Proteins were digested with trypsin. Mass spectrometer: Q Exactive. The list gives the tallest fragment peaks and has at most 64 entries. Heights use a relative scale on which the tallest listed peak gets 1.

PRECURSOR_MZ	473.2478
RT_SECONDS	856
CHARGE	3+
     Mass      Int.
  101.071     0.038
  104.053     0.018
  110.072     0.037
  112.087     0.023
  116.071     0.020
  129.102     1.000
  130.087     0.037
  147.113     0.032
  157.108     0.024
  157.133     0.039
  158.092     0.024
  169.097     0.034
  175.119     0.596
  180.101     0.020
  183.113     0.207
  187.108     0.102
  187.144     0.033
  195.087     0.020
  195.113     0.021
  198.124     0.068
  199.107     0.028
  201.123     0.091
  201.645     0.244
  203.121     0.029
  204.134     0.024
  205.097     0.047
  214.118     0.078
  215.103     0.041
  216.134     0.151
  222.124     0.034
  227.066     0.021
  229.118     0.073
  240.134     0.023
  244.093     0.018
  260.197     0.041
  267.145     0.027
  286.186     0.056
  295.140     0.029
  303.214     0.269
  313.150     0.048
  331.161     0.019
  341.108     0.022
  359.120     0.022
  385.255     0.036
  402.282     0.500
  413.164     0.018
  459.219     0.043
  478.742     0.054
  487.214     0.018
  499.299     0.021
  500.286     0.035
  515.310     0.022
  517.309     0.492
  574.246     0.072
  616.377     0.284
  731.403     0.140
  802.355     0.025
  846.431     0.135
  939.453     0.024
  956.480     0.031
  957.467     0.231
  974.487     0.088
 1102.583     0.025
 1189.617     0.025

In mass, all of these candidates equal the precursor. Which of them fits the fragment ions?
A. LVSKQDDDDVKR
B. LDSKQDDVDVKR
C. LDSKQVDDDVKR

Select B (LDSKQDDVDVKR). Totals of matched b and y ions: 5 for A, 13 for B and 10 for C.

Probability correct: 0.99
Annotation:
* 175.119 = y1
* 402.282 = y3
* 517.309 = y4
* 616.377 = y5
* 303.214 = y2
* 201.645 = y3^2
* 957.467 = y8-17
* 216.134 = int(SK)
* 731.403 = y6
* 846.431 = y7
* 187.108 = int(DV-28)
* 201.123 = a2
* 974.487 = y8
* 229.118 = b2
* 198.124 = int(SK-18)
* 286.186 = y2-17
* 478.742 = y8-18^2
* 313.150 = int(DSK-18)
* 459.219 = int(DSKQ)
* 215.103 = int(DV)
* 101.071 = imm(Q)
* 385.255 = y3-17
* 500.286 = y4-17
* 956.480 = y8-18
* 802.355 = b7
* 1102.583 = y9
* 1189.617 = y10
* 157.108 = y1-18
* 158.092 = y1-17
* 112.087 = imm(R-17)
* 359.120 = int(QDD)
* 499.299 = y4-18
* 331.161 = int(DSK)
* 487.214 = int(KQDD)
* 244.093 = int(QD)